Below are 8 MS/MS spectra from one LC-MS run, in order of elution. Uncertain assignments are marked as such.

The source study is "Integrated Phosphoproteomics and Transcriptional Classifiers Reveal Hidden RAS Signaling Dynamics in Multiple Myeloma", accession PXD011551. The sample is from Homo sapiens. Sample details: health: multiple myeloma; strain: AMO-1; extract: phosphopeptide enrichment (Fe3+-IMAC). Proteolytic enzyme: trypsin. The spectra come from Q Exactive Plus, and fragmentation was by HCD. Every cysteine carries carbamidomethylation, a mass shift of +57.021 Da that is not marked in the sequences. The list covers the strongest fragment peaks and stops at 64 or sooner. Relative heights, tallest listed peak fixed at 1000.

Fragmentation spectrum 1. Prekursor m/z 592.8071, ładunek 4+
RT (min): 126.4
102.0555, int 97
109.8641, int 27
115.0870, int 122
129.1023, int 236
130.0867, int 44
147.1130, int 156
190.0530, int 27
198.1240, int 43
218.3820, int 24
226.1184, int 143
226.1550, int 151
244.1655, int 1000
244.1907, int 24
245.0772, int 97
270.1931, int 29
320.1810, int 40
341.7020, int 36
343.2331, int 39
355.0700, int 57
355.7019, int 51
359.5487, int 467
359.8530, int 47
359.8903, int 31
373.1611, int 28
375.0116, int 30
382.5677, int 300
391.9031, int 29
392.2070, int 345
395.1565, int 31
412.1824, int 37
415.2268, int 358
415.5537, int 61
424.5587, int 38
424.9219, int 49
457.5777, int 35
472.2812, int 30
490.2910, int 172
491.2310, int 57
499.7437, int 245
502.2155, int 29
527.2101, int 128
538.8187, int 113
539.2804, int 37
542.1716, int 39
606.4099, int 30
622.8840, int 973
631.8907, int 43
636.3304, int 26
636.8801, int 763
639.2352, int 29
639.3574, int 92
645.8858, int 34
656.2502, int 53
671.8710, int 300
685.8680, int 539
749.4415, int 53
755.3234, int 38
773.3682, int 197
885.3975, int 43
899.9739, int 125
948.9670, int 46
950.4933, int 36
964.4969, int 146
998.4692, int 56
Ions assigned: [(244.1655, "y2"), (636.8801, "b12-H3PO4^2"), (685.8680, "b12^2"), (392.2070, "b10^3"), (499.7437, "y9^2"), (129.1023, "y1-H2O"), (773.3682, "y7"), (490.2910, "b9-H3PO4^2"), (147.1130, "y1"), (226.1550, "y2-H2O"), (964.4969, "b18-H3PO4^2"), (226.1184, "internal PQ"), (527.2101, "internal PQGED"), (899.9739, "b17-H3PO4^2"), (538.8187, "b10-H3PO4^2"), (245.0772, "internal ED"), (102.0555, "imm(E)"), (639.3574, "b6-H3PO4"), (491.2310, "y9-NH3^2"), (998.4692, "y9"), (656.2502, "internal PQGEDE"), (749.4415, "b14-H3PO4^2"), (355.7019, "b7-H3PO4^2"), (359.8530, "b9^3"), (948.9670, "b17^2"), (130.0867, "y1-NH3"), (198.1240, "internal PQ-CO"), (320.1810, "b6-H3PO4^2"), (343.2331, "y3"), (424.5587, "b11^3"), (539.2804, "b9^2"), (412.1824, "internal PQGE"), (457.5777, "b12^3"), (472.2812, "y4"), (270.1931, "b2"), (636.3304, "b11^2")]
Call: LRKGS[Phospho]DALRPPVPQGEDEVPK
ID confidence: confident
Alternative assignments: none
Species: Homo sapiens
Measured neutral mass: 2367.199 Da
Residues whose order the peaks leave open: L1-R2, K3-R9, P13-Q14, G15-D17

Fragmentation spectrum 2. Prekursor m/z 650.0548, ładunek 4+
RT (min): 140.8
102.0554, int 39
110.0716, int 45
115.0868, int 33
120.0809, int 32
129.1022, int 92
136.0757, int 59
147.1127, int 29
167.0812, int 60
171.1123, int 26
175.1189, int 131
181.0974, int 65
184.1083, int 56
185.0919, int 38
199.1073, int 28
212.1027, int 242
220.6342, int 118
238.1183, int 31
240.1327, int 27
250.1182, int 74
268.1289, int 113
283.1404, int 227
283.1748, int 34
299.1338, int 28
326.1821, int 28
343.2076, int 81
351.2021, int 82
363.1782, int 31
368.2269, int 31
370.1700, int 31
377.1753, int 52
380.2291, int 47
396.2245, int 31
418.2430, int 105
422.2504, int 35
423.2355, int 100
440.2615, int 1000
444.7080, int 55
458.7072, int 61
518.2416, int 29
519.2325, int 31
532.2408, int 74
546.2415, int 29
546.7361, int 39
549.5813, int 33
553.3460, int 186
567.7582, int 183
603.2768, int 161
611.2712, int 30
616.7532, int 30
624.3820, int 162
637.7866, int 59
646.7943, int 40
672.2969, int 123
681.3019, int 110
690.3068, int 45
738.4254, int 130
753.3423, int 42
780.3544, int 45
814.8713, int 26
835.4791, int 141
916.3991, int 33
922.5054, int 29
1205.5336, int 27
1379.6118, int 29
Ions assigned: [(440.2615, "y4"), (212.1027, "internal PN"), (283.1404, "internal PNA"), (553.3460, "y5"), (567.7582, "b11-H3PO4^2"), (624.3820, "y6"), (603.2768, "b12-H3PO4^2"), (835.4791, "y8"), (175.1189, "y1"), (738.4254, "y7"), (220.6342, "y4^2"), (418.2430, "y8^2"), (423.2355, "y4-NH3"), (343.2076, "y3"), (532.2408, "b10-H3PO4^2"), (181.0974, "internal PT-H2O"), (458.7072, "b9-H3PO4^2"), (167.0812, "internal SP-H2O"), (136.0757, "imm(Y)"), (184.1083, "internal PN-CO"), (377.1753, "b8-H3PO4^2"), (690.3068, "b14-H3PO4^2"), (110.0716, "imm(H)"), (753.3423, "b8-H3PO4"), (646.7943, "b13-H3PO4^2"), (185.0919, "internal SP"), (422.2504, "y4-H2O"), (916.3991, "b9-H3PO4"), (120.0809, "imm(F)"), (238.1183, "b3-H3PO4"), (519.2325, "b6-H3PO4"), (396.2245, "internal PNAL"), (370.1700, "internal SPNA"), (616.7532, "b11^2"), (1379.6118, "b14-H3PO4"), (922.5054, "y9"), (326.1821, "y3-NH3"), (299.1338, "internal SPN"), (199.1073, "internal PT"), (171.1123, "internal PT-CO")]
Call: AS[Phospho]PGHSPHYFAASSPTSPNALPPAR
ID confidence: tentative
Alternative assignments: ASPGHS[Phospho]PHYFAASSPTSPNALPPAR [tentative]
Species: Homo sapiens
Measured neutral mass: 2596.190 Da

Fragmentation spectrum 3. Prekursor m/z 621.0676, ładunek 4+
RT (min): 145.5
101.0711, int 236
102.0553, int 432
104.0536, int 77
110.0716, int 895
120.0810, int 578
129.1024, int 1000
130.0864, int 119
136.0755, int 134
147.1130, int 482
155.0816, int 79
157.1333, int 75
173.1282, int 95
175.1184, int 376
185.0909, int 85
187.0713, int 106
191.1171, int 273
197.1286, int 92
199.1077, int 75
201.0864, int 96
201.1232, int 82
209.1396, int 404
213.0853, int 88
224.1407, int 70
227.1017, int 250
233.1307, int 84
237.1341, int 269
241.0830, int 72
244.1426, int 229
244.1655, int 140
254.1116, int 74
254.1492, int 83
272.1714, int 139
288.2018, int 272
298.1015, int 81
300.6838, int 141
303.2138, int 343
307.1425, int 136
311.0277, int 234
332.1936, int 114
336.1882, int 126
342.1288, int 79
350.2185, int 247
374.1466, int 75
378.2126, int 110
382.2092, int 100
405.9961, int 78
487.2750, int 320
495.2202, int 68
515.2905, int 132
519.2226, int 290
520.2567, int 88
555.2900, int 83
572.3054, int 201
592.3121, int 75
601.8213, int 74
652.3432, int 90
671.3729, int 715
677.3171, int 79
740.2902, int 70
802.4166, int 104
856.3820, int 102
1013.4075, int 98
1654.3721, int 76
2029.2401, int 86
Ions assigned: [(129.1024, "y1-H2O"), (110.0716, "imm(H)"), (671.3729, "y6"), (147.1130, "y1"), (102.0553, "imm(E)"), (209.1396, "a2"), (487.2750, "b4"), (237.1341, "b2"), (350.2185, "b3"), (244.1426, "b4^2"), (300.6838, "b5^2"), (336.1882, "y6^2"), (130.0864, "y1-NH3"), (332.1936, "y3"), (802.4166, "y7"), (201.1232, "y2-NH3"), (104.0536, "imm(M)"), (374.1466, "internal VCN")]
Call: HVLHLVCNVKS[Phospho]PSKMPEINAK
ID confidence: leaning
Alternative assignments: HVLHLVCNVKSPS[Phospho]KMPEINAK [doubtful]
Species: Homo sapiens
Measured neutral mass: 2480.241 Da

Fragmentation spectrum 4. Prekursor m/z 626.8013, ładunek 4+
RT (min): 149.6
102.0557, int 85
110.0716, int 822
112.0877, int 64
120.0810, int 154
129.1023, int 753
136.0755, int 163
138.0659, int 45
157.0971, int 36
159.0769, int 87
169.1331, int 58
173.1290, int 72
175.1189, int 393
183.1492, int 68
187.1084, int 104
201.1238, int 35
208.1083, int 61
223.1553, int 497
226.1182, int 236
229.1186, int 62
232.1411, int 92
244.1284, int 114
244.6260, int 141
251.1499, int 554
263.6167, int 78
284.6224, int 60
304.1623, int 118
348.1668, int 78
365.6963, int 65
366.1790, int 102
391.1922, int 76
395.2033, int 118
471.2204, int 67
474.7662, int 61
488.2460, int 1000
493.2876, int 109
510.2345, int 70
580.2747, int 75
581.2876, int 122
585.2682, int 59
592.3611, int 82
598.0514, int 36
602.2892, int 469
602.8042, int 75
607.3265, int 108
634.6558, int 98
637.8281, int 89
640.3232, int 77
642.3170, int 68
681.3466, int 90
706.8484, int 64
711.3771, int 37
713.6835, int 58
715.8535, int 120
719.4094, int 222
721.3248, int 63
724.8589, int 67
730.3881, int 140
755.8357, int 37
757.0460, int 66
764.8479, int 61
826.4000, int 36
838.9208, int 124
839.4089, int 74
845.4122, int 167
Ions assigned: [(488.2460, "y4"), (110.0716, "imm(H)"), (251.1499, "b2"), (223.1553, "a2"), (602.2892, "y5"), (175.1189, "y1"), (845.4122, "y7"), (244.6260, "y4^2"), (730.3881, "y6"), (838.9208, "b15-H3PO4^2"), (581.2876, "b10-H3PO4^2"), (304.1623, "y2"), (244.1284, "y6^3"), (366.1790, "b3"), (681.3466, "b12-H3PO4^2"), (637.8281, "b11-H3PO4^2"), (102.0557, "imm(E)"), (348.1668, "b3-H2O"), (391.1922, "y3"), (580.2747, "b5"), (173.1290, "internal LS-CO"), (642.3170, "y16^3"), (471.2204, "y4-NH3"), (724.8589, "b13-H3PO4^2"), (365.6963, "y6^2"), (112.0877, "imm(R-NH3)"), (721.3248, "b12-H2O^2"), (229.1186, "internal LD"), (764.8479, "b13-H2O^2"), (585.2682, "y5-NH3"), (713.6835, "y18^3"), (201.1238, "internal LS")]
Call: HLDVDLDRQS[Phospho]LSSIDKNPSER
ID confidence: confident
Alternative assignments: none
Species: Homo sapiens
Measured neutral mass: 2503.176 Da
Residues whose order the peaks leave open: H1-L2, V4-D5, L6-I14

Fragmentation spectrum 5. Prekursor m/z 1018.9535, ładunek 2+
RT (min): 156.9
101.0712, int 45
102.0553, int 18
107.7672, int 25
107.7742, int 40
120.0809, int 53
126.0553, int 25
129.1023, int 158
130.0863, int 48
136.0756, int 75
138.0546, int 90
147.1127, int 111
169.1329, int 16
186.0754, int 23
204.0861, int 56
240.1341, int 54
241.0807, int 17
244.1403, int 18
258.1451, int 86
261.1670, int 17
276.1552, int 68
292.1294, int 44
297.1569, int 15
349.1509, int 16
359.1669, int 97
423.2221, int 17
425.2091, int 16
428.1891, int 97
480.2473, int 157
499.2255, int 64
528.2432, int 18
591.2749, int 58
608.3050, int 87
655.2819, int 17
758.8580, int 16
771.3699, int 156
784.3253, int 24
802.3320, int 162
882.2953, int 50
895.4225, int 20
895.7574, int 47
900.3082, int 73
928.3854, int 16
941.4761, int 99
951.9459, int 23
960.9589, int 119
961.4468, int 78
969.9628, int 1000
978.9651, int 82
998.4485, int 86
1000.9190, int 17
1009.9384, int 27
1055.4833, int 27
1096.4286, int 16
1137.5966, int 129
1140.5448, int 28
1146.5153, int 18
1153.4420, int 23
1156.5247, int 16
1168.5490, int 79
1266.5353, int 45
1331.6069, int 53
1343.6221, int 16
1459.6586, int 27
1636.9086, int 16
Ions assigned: [(969.9628, "parent-H3PO4^2"), (802.3320, "b8-H3PO4"), (129.1023, "y1-H2O"), (480.2473, "y4"), (771.3699, "y6"), (1137.5966, "y10"), (147.1127, "y1"), (941.4761, "y8"), (359.1669, "b3"), (428.1891, "b4-H3PO4"), (608.3050, "y5"), (258.1451, "y2-H2O"), (998.4485, "b10-H3PO4"), (1168.5490, "b12-H3PO4"), (136.0756, "imm(Y)"), (900.3082, "b8"), (276.1552, "y2"), (499.2255, "b5-H3PO4"), (591.2749, "y5-NH3"), (120.0809, "imm(F)"), (1331.6069, "b13-H3PO4"), (882.2953, "b8-H2O"), (130.0863, "y1-NH3"), (101.0712, "imm(Q)"), (1266.5353, "b12"), (292.1294, "internal YQ"), (1055.4833, "b11-H3PO4"), (1009.9384, "parent-H2O^2"), (1153.4420, "b11"), (528.2432, "b11-H3PO4^2"), (244.1403, "b2"), (102.0553, "imm(E)"), (423.2221, "y3"), (349.1509, "internal YQG"), (758.8580, "b15-H3PO4^2"), (1096.4286, "b10")]
Call: RSDS[Phospho]ASSEPVGIYQGFEK
ID confidence: fairly confident
Alternative assignments: RSDSAS[Phospho]SEPVGIYQGFEK [doubtful]
Species: Homo sapiens
Measured neutral mass: 2035.892 Da
Residues whose order the peaks leave open: R1-S2, S4-E8, P9-V10

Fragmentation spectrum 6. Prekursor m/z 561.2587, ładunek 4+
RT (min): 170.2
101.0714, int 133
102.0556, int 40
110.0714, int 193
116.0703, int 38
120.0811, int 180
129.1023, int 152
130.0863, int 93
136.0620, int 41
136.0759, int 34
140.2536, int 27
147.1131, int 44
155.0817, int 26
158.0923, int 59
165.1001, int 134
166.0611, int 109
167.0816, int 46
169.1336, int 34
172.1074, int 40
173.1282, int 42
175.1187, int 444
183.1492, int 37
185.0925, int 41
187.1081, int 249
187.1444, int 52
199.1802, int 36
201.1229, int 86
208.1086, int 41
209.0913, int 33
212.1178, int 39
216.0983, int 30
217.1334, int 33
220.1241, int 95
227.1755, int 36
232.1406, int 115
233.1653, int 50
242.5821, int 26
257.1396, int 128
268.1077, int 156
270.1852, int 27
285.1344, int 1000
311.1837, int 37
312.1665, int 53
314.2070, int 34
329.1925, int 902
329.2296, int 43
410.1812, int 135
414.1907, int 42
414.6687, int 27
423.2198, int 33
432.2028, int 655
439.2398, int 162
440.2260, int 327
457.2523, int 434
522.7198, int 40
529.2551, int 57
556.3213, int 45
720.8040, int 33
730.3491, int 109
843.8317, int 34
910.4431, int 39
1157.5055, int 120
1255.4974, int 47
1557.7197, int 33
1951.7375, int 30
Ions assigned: [(285.1344, "b2"), (329.1925, "y3"), (432.2028, "b3"), (175.1187, "y1"), (457.2523, "y4"), (440.2260, "y4-NH3"), (110.0714, "imm(H)"), (120.0811, "imm(F)"), (439.2398, "y4-H2O"), (165.1001, "y3^2"), (101.0714, "imm(Q)"), (257.1396, "a2"), (232.1406, "y2"), (158.0923, "y1-NH3"), (529.2551, "b4"), (312.1665, "y3-NH3"), (556.3213, "y5"), (414.1907, "b3-H2O"), (311.1837, "y3-H2O"), (216.0983, "internal TN"), (155.0817, "internal PG")]
Call: FHFPPLDTHS[Phospho]PTNDVQPGR
ID confidence: leaning
Alternative assignments: FHFPPLDTHSPT[Phospho]NDVQPGR [doubtful]; FHFPPLDT[Phospho]HSPTNDVQPGR [doubtful]
Species: Homo sapiens
Measured neutral mass: 2241.006 Da

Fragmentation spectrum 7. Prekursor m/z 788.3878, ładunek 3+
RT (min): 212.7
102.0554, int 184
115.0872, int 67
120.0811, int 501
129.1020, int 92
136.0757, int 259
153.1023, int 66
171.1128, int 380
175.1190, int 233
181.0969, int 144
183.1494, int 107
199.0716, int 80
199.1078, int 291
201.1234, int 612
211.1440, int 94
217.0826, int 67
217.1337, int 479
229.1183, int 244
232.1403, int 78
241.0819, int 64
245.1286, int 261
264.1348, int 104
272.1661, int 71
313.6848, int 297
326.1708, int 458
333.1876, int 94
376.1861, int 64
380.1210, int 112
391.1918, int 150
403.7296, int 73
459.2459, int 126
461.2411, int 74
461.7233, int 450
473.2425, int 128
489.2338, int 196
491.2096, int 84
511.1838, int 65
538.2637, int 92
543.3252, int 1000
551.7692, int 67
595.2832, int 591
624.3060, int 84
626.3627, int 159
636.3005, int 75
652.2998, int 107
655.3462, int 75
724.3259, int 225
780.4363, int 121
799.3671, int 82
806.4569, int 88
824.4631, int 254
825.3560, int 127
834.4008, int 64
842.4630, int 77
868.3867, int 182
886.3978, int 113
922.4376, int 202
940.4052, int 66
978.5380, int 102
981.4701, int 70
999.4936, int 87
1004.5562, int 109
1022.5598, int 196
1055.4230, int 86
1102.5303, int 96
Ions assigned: [(543.3252, "y5"), (201.1234, "internal SI"), (120.0811, "imm(F)"), (217.1337, "a2"), (326.1708, "internal PLD"), (461.7233, "y8^2"), (171.1128, "internal PT-CO"), (313.6848, "y6-H3PO4^2"), (199.1078, "internal PT"), (245.1286, "b2"), (136.0757, "imm(Y)"), (824.4631, "y8-H3PO4"), (229.1183, "internal LD"), (175.1190, "y1"), (922.4376, "y8"), (489.2338, "internal PLDY"), (1022.5598, "y10-H3PO4"), (868.3867, "b7-H2O"), (626.3627, "y6-H3PO4"), (181.0969, "internal PT-H2O"), (473.2425, "b4"), (886.3978, "b7"), (380.1210, "internal PTT[Phospho]"), (183.1494, "internal PL-CO"), (652.2998, "internal PLDYY"), (1102.5303, "y10-H2O"), (333.1876, "y3"), (211.1440, "internal PL"), (799.3671, "b6"), (232.1403, "y2"), (636.3005, "b5"), (461.2411, "internal YSIP"), (272.1661, "y5^2"), (981.4701, "b8-H2O"), (551.7692, "y10-H2O^2")]
Call: FPLDYYSIPFPTPTT[Phospho]PLTGR
ID confidence: confident
Alternative assignments: none
Species: Homo sapiens
Measured neutral mass: 2362.142 Da
Residues whose order the peaks leave open: F1-P2, L3-D4, I8-T12, P13-T15, P16-L17

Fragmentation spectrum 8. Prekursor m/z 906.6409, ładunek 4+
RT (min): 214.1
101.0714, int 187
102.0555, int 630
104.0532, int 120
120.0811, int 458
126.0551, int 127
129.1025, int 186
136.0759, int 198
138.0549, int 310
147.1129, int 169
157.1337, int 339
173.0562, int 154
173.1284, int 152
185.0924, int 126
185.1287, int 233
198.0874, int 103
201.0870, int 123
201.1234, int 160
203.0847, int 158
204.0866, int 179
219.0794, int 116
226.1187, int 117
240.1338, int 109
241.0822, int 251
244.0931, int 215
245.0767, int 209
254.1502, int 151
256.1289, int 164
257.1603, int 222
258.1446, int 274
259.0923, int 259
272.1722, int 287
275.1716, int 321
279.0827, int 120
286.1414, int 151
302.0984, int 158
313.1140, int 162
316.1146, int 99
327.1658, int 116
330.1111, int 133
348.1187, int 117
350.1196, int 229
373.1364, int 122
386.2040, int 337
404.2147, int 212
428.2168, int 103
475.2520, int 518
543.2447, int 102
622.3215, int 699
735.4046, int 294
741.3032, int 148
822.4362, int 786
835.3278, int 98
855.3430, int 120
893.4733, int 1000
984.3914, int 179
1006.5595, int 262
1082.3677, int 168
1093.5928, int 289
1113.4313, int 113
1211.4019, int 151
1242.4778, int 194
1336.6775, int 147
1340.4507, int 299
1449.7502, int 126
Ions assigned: [(893.4733, "y8"), (822.4362, "y7"), (622.3215, "y5"), (102.0555, "imm(E)"), (475.2520, "y4"), (120.0811, "imm(F)"), (157.1337, "a2"), (386.2040, "y3-H2O"), (275.1716, "y2"), (1340.4507, "b12"), (735.4046, "y6"), (1093.5928, "y10"), (258.1446, "y2-NH3"), (1006.5595, "y9"), (259.0923, "internal EE"), (241.0822, "internal EE-H2O"), (185.1287, "b2"), (350.1196, "internal AM[Oxidation]M"), (257.1603, "y2-H2O"), (244.0931, "internal EN"), (404.2147, "y3"), (245.0767, "internal ED"), (1242.4778, "b12-H3PO4"), (101.0714, "imm(Q)"), (129.1025, "y1-H2O"), (984.3914, "b10-H3PO4"), (147.1129, "y1"), (1082.3677, "b10"), (201.1234, "internal SL"), (203.0847, "internal MA"), (302.0984, "internal GED"), (173.0562, "internal GD"), (173.1284, "internal SL-CO"), (286.1414, "internal LGD"), (1211.4019, "b11"), (741.3032, "b8-H3PO4"), (1336.6775, "y12"), (1449.7502, "y13"), (201.0870, "internal EA"), (373.1364, "internal ENE"), (279.0827, "internal M[Oxidation]M"), (855.3430, "b9-H3PO4"), (104.0532, "imm(M)"), (219.0794, "internal AM[Oxidation]"), (1113.4313, "b11-H3PO4"), (428.2168, "b5"), (543.2447, "b6"), (316.1146, "internal DEA")]
Call: ALGGEDS[Phospho]ENEEELGDEAM[Oxidation]MALDQSLASLFAEQK
ID confidence: tentative
Alternative assignments: ALGGEDS[Phospho]ENEEELGDEAMM[Oxidation]ALDQSLASLFAEQK [tentative]
Species: Homo sapiens
Measured neutral mass: 3622.534 Da